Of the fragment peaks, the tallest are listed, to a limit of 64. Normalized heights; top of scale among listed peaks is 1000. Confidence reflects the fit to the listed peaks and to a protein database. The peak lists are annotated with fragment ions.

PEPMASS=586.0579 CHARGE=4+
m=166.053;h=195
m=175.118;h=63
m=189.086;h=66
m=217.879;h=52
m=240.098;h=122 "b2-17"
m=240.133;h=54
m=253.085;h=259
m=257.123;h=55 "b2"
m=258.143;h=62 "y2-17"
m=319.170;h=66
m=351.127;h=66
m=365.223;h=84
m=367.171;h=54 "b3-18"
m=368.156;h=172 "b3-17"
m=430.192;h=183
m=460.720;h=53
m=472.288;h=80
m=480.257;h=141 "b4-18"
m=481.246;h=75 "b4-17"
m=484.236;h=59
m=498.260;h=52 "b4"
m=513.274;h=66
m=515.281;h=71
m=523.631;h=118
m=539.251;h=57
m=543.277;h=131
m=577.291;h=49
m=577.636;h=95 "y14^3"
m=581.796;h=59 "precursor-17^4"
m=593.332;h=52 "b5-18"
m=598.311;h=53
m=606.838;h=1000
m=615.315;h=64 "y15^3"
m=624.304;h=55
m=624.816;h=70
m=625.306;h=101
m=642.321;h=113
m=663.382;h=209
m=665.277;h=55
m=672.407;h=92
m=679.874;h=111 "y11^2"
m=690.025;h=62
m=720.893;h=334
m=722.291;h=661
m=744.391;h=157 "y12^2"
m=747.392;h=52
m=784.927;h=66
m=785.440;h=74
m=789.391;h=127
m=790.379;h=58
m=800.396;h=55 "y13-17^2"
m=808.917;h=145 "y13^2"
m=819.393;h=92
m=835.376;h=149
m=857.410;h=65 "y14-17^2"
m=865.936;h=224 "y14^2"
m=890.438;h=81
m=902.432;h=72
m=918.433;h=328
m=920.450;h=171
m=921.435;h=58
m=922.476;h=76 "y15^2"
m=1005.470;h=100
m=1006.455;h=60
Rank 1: QQQLLNEENLRKQEESVQK (prob. 90%)
Molecular formula: C97H165N31O36
Error: -0.4 ppm
Backbone bonds with an ion: 6 of 18
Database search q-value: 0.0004
Stretches of unproven order: Q3-L4, N9-K19
Probable co-eluting peptide: QRIDEFESM(+15.99) (2+), giving y1 166.053, y2 253.085, b4 513.274, b5 642.321, b6 789.391, b7 918.433

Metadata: Organism of origin: Mus musculus. Sample conditions: strain: NRAS-mutated mouse melanoma cells; material: cultured melanoma cells; medium: HAM F-12 with 10% fetal bovine serum; extract: anti-ARAF immunoprecipitation, on-bead tryptic digest. The protein sample was treated with trypsin for digestion. Instrument: Q Exactive HF-X; fragmentation: HCD.